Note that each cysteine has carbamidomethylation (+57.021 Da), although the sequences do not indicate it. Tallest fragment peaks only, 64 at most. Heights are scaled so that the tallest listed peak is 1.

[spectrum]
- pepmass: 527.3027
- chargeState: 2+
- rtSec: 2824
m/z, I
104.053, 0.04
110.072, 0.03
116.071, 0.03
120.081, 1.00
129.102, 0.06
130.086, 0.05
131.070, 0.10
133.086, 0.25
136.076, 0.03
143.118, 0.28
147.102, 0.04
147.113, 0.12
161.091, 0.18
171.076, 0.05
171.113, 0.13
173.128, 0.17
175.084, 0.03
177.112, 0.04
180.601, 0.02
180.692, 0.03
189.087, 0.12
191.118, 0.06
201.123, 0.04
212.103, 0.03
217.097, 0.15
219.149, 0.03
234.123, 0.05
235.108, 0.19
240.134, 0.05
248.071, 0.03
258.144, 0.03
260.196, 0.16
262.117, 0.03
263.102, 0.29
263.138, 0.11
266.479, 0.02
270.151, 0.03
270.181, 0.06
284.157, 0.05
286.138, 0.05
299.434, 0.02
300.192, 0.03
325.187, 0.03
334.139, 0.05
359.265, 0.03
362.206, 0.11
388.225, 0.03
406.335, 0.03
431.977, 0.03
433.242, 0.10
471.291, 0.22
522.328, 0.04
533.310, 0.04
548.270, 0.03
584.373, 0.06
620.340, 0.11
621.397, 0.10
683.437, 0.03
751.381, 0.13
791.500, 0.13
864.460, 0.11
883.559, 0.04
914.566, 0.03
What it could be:
1. FDAVVYVLK (prob. 99%)
Elemental formula: C52H80N10O13 | Calculated monoisotopic mass: 1052.5906 Da | Precursor error: +0.2 ppm | Share of listed intensity explained: 44% | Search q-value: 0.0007 | Measured neutral mass: 1052.591 Da
Fragment assignments: Imm-F 120.081, b2 263.102, a2 235.108, y2 260.196, y7 791.500, y1 147.113, int VVY 362.206, int AVVY 433.242, y5 621.397, int AVV 270.181, y1-H2O 129.102, b3 334.139, y1-NH3 130.086, int DAV 286.138, y4 522.328, y3 359.265, Imm-Y 136.076

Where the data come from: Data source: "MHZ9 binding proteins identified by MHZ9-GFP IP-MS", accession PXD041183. The sample material stems from Oryza sativa. Seedlings treated with ethylene, proteins extracted in NP-40 IP buffer, GFP-Trap bead immunoprecipitation, elution in SDS loading buffer; LC-MS/MS on a Q Exactive. The sample: material: etiolated seedlings; treatment: ethylene; dose: 10 μL/L; time: 8 h ethylene, 2-day-old seedlings; extract: GFP-Trap immunoprecipitation. Proteins were subjected to digestion with trypsin. For these measurements the instrument was Q Exactive.